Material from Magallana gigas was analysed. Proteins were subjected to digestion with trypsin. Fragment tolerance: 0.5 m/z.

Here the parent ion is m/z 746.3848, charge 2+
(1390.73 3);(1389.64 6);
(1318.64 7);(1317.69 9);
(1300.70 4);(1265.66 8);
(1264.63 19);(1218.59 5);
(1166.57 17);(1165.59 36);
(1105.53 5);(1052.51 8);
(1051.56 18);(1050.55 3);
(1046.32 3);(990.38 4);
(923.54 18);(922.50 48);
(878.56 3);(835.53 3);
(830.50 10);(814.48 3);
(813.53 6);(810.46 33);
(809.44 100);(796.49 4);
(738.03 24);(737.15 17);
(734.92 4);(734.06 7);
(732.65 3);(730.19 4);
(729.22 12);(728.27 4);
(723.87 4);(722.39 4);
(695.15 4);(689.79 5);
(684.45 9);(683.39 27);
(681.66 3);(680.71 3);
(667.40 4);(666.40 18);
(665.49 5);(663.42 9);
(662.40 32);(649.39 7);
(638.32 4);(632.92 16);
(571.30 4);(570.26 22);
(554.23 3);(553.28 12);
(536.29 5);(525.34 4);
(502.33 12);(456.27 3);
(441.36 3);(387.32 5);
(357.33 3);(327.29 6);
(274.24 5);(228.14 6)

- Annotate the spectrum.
  228.14 (b2), 274.24 (y2), 327.29 (b3), 387.32 (y3), 441.36 (b4), 502.33 (y4), 553.28 (b5-NH3), 554.23 (b5-NH3 iso1), 570.26 (b5), 571.30 (b5 iso1), 632.92 (y10++), 662.40 (y5), 663.42 (y5 iso1), 665.49 (b6-H2O), 666.40 (b6-NH3), 667.40 (b6-NH3 iso1), 683.39 (b6), 684.45 (b6 iso1), 689.79 (y11++), 809.44 (y6), 810.46 (y6 iso1), 813.53 (b7-NH3), 814.48 (b7-NH3 iso1), 830.50 (b7), 922.50 (y7), 923.54 (y7 iso1), 990.38 (b8), 1051.56 (y8), 1052.51 (y8 iso1), 1105.53 (b9), 1165.59 (y9), 1166.57 (y9 iso1), 1218.59 (b10), 1264.63 (y10), 1265.66 (y10 iso1), 1300.70 (b11-NH3), 1317.69 (b11), 1318.64 (b11 iso1)

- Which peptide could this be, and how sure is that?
  INVNEIFC(+57.02)DLVR
Confidence: 0.99

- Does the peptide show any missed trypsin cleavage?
  Missed sites: 0.

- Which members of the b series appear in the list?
  b2, b3, b4, b5, b6, b7, b8, b9, b10 and b11.

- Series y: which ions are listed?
  y2, y3, y4, y5, y6, y7, y8, y9, y10 and y11.

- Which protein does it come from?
  small monomeric GTPase (A0A8W8LLM2), residues 156 to 167 (shared; other genes: 2).